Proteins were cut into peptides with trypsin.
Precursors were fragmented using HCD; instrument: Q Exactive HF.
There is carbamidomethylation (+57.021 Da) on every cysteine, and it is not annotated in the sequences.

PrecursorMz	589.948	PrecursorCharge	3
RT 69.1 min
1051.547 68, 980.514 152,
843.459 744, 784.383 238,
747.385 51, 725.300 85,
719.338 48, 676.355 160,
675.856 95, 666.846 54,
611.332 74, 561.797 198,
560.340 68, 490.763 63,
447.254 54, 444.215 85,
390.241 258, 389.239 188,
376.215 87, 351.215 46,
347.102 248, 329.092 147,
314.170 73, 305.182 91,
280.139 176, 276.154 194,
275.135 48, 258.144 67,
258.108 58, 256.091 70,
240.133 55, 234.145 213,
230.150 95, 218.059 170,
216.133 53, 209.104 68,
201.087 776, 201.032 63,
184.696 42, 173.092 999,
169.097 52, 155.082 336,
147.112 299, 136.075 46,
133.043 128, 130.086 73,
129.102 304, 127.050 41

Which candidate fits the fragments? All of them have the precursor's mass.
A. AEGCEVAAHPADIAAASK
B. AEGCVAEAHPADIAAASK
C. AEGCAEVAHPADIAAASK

AEGCEVAAHPADIAAASK, labeled A. Match counts for b and y ions: 16 for A, 14 for B and 14 for C.

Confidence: 99%
Fragment assignments: y1-H2O+ at 129.102; y1-NH3+ at 130.086; immonium C(cam) at 133.043; y1+ at 147.112; int(PA) at 169.097; a2+ at 173.092; b2+ at 201.087; int(AH) at 209.104; y2-H2O+ at 216.133; int(GC) at 218.059; y2+ at 234.145; b3+ at 258.108; int(AAH) at 280.139; y3+ at 305.182; int(EGC-H2O) at 329.092; int(EGC) at 347.102; y4+ at 376.215; y5+ at 447.254; y10++ at 490.763; y6+ at 560.340; y12++ at 561.797; y13++ at 611.332; y14-H2O++ at 666.846; y14++ at 675.856; y16++ at 784.383; y9+ at 843.459; y10+ at 980.514; y11+ at 1051.547